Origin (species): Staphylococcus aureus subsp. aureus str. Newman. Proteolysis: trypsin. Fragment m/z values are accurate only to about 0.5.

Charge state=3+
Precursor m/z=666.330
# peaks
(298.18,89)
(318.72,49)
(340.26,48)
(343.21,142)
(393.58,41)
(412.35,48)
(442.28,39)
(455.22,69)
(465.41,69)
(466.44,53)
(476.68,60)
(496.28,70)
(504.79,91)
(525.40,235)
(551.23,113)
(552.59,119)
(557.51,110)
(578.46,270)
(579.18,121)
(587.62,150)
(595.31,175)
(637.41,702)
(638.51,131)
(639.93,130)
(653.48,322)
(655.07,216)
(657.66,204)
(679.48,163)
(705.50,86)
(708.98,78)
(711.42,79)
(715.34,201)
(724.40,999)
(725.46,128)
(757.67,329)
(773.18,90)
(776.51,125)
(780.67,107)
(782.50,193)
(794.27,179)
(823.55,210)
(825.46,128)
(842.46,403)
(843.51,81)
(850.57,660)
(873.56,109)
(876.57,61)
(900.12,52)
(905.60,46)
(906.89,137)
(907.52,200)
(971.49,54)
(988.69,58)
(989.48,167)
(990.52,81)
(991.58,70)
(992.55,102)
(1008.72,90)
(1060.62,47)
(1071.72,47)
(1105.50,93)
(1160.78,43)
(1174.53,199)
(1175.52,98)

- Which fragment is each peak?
  y2: 298.18
y4: 525.40
y5: 653.48
y6: 724.40
y7: 823.55
y7++: 412.35
y9: 1008.72
y9++: 504.79
y10++: 578.46
b5: 551.23
b6: 679.48
b7: 842.46
b8: 989.48
b10: 1174.53
b11++: 637.41
b15++: 850.57
b16++: 906.89
b7-NH3: 825.46
b8-H2O: 971.49
y6 13C: 725.46
b7 13C: 843.51
b8 13C: 990.52
b10 13C: 1175.52

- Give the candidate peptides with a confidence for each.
  YSDNAQYFGQVAQNLIR[Label:13C(6)15N(4)] (very high)

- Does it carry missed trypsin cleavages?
  There are none.

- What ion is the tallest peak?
  The peak at m/z 724.40 comes from y6, that is, the last 6 residues (AQNLIR), charge 1+.

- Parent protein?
  5-methyltetrahydrofolate-homocysteine methyltransferase (metH, A0A0H3KAS5), residues 242 to 258.

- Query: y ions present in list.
  y2, y4, y5, y6, y7, y9 and y10.